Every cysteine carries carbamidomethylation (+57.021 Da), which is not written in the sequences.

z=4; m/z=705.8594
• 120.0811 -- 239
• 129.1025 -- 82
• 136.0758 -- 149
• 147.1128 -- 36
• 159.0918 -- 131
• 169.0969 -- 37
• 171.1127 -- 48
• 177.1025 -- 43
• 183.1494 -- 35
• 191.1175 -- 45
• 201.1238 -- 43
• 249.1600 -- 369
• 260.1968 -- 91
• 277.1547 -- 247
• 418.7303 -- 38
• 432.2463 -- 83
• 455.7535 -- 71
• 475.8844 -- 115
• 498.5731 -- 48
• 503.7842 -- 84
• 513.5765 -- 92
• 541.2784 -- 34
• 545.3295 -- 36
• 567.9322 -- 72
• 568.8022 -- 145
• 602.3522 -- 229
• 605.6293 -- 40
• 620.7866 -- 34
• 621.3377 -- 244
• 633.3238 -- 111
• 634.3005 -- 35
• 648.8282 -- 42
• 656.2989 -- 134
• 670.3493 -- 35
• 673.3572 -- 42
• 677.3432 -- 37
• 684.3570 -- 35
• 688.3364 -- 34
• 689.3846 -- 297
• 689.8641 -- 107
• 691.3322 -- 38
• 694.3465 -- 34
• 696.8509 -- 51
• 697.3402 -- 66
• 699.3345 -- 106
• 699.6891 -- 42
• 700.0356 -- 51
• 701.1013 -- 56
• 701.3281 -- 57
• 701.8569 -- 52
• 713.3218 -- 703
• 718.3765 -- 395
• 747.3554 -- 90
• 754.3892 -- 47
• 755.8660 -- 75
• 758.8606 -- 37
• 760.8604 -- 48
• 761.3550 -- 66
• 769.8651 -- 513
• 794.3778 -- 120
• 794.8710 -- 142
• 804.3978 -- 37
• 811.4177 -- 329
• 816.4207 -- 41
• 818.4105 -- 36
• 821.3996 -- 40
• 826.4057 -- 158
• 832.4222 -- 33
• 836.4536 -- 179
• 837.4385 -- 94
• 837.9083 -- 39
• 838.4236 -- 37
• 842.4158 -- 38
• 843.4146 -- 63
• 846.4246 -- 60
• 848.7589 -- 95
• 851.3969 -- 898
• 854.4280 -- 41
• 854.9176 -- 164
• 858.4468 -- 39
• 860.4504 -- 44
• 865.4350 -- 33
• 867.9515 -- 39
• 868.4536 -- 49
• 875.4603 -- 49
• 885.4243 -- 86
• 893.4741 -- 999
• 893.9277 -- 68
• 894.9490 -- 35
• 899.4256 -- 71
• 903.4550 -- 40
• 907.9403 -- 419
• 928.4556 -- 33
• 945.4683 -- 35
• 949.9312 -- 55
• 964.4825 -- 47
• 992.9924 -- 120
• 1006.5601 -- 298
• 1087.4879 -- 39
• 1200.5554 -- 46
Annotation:
  147.1128 y1
  260.1968 y2
  432.2463 y4
  545.3295 y5
  602.3522 y6
  689.3846 y7
  836.4536 y8
  418.7303 y8 2+
  893.4741 y9
  1006.5601 y10
  503.7842 y10 2+
  816.4207 y25 3+
  848.7589 y26 3+
  277.1547 b2
  758.8606 b15 2+
  794.3778 b16 2+
  851.3969 b17 2+
  567.9322 b17 3+
  907.9403 b18 2+
  605.6293 b18 3+
  964.4825 b19 2+
  992.9924 b20 2+
  129.1025 y1-H2O
  875.4603 y9-H2O
  899.4256 b18-NH3 2+
  249.1600 a2
  171.1127 internal LG
  120.0811 imm. F
  136.0758 imm. Y
What it could be:
#1 LYPGTGSKSDHGTSQANILGFSGIGDIK - confident, 99%
Bonds covered: 14 of 27; Neutral mass: 2819.408 Da; Order not fixed by the main ion series: L1-Y2, G4-Q15, G25-D26

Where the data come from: Recorded for this sample: run type: standard. Fragmentation by HCD. Sample: chemically synthesised peptides.